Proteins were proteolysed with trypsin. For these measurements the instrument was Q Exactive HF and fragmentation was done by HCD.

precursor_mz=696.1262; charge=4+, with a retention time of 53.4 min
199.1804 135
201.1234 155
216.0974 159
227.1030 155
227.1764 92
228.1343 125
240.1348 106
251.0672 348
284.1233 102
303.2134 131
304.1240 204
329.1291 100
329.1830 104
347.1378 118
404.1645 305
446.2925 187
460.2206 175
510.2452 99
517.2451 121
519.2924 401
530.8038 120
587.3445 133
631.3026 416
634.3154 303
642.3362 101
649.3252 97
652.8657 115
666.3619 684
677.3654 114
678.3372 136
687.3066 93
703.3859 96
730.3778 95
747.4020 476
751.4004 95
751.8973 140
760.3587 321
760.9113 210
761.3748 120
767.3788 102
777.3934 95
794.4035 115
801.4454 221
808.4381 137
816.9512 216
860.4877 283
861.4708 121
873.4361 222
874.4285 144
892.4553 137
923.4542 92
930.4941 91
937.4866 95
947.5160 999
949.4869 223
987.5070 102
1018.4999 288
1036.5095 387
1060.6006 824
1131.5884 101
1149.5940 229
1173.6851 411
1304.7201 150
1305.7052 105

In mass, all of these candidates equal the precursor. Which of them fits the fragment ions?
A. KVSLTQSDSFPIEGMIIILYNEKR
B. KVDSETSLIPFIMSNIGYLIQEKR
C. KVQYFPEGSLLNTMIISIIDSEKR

KVQYFPEGSLLNTMIISIIDSEKR, labeled C. The b and y ions that match come to 1 for A, 1 for B and 18 for C.

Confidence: 0.99
Peak assignments: 199.1804: int(LL-CO) | 201.1234: int(SL) | 216.0974: int(NT) | 227.1030: int(PE) | 227.1764: int(LL) | 228.1343: int(VQ) | 284.1233: int(PEG) | 303.2134: y2+ | 329.1291: int(NTM-H2O) | 329.1830: int(LNT) | 347.1378: int(NTM) | 460.2206: int(LNTM) | 510.2452: b9-NH3++ | 519.2924: b4+ | 530.8038: y9++ | 587.3445: y10++ | 634.3154: y5+ | 652.8657: y11++ | 666.3619: b5+ | 703.3859: y12++ | 730.3778: y6-NH3+ | 747.4020: y6+ | 751.4004: y13-H2O++ | 751.8973: y13-NH3++ | 808.4381: y14-NH3++ | 816.9512: y14++ | 860.4877: y7+ | 892.4553: b7+ | 930.4941: y8-NH3+ | 947.5160: y8+ | 1018.4999: b9-H2O+ | 1036.5095: b9+ | 1060.6006: y9+ | 1131.5884: b10-H2O+ | 1149.5940: b10+ | 1173.6851: y10+ | 1304.7201: y11+